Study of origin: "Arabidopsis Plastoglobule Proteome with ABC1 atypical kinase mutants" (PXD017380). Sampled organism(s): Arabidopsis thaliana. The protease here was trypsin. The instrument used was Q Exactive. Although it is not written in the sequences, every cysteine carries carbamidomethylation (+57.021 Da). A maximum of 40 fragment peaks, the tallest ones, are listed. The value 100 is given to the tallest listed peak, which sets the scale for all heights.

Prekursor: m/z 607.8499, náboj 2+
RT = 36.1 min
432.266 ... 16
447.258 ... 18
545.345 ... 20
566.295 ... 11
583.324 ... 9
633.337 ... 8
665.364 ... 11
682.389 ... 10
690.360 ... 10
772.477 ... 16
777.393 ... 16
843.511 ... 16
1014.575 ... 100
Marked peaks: 432.27 [y(3) +VWK], 545.35 [y(4) +L], 772.48 [y(6) +NI], 843.51 [y(7) +A], 1014.58 [y(9) +GN]
Potential peptides:
  SIGNANILVWK 0.99
Molecular formula: C56H91N15O15
Explained intensity: 64%
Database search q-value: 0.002
Precursor neutral mass: 1213.685 Da
Termini: one end was not made by the enzyme